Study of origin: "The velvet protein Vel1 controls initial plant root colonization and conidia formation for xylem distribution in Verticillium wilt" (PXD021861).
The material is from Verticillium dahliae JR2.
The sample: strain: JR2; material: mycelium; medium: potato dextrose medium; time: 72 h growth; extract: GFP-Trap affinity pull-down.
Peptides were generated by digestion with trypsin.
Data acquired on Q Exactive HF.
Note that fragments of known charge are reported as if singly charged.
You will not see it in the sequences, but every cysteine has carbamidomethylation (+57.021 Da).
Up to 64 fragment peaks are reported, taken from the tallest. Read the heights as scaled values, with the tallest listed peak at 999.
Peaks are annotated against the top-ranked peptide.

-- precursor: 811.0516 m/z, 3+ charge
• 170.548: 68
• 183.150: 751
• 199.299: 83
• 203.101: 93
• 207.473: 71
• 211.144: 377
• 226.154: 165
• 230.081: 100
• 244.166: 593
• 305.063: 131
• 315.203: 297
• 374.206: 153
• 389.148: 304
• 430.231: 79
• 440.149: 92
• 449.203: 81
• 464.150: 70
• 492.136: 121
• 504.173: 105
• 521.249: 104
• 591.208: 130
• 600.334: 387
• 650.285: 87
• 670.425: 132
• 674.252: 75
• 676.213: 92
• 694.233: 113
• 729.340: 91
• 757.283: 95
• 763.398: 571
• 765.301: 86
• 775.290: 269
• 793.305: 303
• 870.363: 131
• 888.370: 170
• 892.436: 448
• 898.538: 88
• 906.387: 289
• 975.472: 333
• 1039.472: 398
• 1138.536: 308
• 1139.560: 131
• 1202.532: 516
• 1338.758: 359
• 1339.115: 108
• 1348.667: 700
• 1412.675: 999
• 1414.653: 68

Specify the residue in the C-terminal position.
That is lysine (K).

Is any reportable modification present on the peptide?
Yes. What should be reported: oxidation on M13.

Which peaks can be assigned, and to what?
244.166: y2 +PK, 315.203: y3 +A, 430.231: y4 +D, 600.334: y6 +GL, 763.398: y7 +Y, 892.436: y8 +E, 1039.472: y9 +M[+15.9949], 1202.532: y10 +Y, 1412.675: y12 +PL, 203.101: b2 +TT, 694.233: b6, 793.305: b7 +V, 906.387: b8 +I, 226.154: y2-H2O, 975.472: y9-CH4SO, 1138.536: y10-CH4SO, 1348.667: y12-CH4SO, 676.213: b6-H2O, 775.290: b7-H2O, 888.370: b8-H2O, 183.150: internal-IP-CO, 211.144: internal-IP, 374.206: internal-PLY, 389.148: internal-CEV, 440.149: internal-YM[+15.9949]E, 449.203: internal-YGLD, 492.136: internal-SDCE, 504.173: internal-DCEV, 650.285: internal-PLYM[+15.9949]E

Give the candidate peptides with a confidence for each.
TTSDCEVIIPLYM[+15.9949]EYGLDAPK
ID confidence: 99%
Not ruled out: none close